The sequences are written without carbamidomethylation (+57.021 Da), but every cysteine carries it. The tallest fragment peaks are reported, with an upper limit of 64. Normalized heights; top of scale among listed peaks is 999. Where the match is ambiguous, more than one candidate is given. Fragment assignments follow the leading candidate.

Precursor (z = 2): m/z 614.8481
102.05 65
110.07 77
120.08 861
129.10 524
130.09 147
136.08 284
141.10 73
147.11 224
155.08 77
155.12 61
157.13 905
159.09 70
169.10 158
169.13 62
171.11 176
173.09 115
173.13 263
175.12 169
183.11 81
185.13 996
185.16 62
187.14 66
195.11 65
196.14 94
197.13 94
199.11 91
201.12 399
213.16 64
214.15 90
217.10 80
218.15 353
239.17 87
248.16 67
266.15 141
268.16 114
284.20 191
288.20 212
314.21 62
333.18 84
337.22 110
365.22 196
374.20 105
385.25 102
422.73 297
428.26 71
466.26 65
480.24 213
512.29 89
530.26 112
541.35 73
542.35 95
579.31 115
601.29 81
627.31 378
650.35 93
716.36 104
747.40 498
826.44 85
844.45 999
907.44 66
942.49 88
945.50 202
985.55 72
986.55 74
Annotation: 120.08 imm(F), 129.10 y1-H2O, 130.09 y1-NH3, 141.10 internal PA-CO, 147.11 y1, 157.13 a2, 169.10 internal PA, 171.11 internal AV, 185.13 b2, 185.16 internal LV-CO, 195.11 internal PP, 199.11 internal TP, 201.12 y2-NH3, 213.16 internal LV, 218.15 y2, 266.15 internal PPA, 268.16 internal PAV, 284.20 b3, 314.21 internal LVT, 333.18 y3, 365.22 internal PPAV, 374.20 y7++, 385.25 b4, 422.73 y8++, 480.24 y4, 530.26 internal PAVFD, 579.31 y5, 601.29 internal PAVFDA, 627.31 internal PPAVFD, 650.35 y6, 747.40 y7, 826.44 y8-H2O, 844.45 y8, 945.50 y9
What it could be:
* ALVTPPAVFDAK	0.99
Precursor error: -3.8 ppm | Intensity explained: 75% | Bond coverage: 10 of 11 | Protein: Annexin A3 (ANXA3, P12429) | Position in protein: 86-97 | Taxon: Homo sapiens | Order taken from the database: A1-L2

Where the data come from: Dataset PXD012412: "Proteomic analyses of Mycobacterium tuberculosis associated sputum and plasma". The study's record names Mycobacterium tuberculosis and Homo sapiens. Sample conditions: extract: FASP tryptic digest. Proteins were proteolysed with trypsin. Fragment spectra were generated by HCD and measured on Q Exactive.